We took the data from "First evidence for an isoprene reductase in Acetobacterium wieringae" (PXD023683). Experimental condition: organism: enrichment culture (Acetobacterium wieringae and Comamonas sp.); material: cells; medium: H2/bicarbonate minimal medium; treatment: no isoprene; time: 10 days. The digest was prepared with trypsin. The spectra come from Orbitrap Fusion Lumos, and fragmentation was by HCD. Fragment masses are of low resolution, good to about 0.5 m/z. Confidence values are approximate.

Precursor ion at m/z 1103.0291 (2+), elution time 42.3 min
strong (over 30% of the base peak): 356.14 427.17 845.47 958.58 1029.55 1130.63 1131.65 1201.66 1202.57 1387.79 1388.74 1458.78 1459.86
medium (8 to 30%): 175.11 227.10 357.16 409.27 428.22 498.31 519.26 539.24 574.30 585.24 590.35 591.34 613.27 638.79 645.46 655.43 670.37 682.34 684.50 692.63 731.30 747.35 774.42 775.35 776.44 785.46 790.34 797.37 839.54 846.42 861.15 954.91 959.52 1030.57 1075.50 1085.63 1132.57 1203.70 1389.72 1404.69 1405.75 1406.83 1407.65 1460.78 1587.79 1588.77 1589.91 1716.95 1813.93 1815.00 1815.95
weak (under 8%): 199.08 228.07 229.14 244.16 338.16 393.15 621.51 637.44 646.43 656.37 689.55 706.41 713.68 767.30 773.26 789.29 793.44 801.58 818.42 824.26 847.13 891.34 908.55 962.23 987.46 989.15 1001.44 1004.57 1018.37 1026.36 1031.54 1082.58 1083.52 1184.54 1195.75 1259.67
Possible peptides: {"LDYPEEAWATAIAEANAVDR": "99%"}
Molecular formula: C97H145N25O34
Error: +2.3 ppm
Cleavages seen: 15 of 19
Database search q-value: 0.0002
Measured neutral mass: 2204.044 Da
Order not shown by the fragments: L1-D2, N16-D19
Ion assignments: 1201.66 = y12, 1130.63 = y11, 1387.79 = y13, 845.47 = y8, 1202.57 = y12 iso1, 1388.74 = y13 iso1, 958.58 = y9, 1458.78 = y14, 1459.86 = y14 iso1, 1029.55 = y10, 1131.65 = y11 iso1, 774.42 = y7, 1030.57 = y10 iso1, 1813.93 = y17, 645.46 = y6, 846.42 = y8 iso1, 959.52 = y9 iso1, 1587.79 = y15, 1815.00 = y17 iso1, 775.35 = y7 iso1, 1716.95 = y16, 590.35 = a5, 785.46 = y15-18(2+), 790.34 = a7, 175.11 = y1, 747.35 = b6, 1075.50 = b9, 574.30 = y5, 1004.57 = b8, 1184.54 = y12-17, 646.43 = y6 iso1, 989.15 = y18(2+), 818.42 = b7, 229.14 = b2, 987.46 = b8-17